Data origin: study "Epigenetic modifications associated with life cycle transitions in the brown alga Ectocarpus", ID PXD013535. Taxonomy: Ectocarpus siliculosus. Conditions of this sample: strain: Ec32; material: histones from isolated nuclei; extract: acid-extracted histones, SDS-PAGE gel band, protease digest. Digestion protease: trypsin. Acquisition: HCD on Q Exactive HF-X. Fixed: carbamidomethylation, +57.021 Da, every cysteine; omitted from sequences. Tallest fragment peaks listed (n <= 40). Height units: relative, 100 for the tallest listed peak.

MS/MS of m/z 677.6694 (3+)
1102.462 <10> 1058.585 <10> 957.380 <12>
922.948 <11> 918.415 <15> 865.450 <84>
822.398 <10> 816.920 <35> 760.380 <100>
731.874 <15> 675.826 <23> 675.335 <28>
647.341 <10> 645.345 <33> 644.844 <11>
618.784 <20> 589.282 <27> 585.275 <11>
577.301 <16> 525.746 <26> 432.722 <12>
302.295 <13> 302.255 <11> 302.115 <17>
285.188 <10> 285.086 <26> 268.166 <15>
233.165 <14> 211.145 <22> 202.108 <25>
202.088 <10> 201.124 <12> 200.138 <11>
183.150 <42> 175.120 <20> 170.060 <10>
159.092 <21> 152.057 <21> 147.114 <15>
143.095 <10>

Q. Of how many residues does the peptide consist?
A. Residues: 17.

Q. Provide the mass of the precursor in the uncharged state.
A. It comes to 2029.986 Da, via (m/z − 1.00728) × 3.

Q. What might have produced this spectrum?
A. WDPLGLLADADQERFER - secure, 99%

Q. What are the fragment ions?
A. 159.092 imm(W), 175.120 y(1), 183.150 int. PL-CO, 211.145 int. PL, 268.166 int. PLG, 302.115 b(2), 432.722 y(6)++, 525.746 y(8)++, 577.301 y(15)+++, 618.784 y(10)++, 675.335 y(11)++, 731.874 y(12)++, 760.380 y(13)++, 816.920 y(14)++, 865.450 y(15)++, 922.948 y(16)++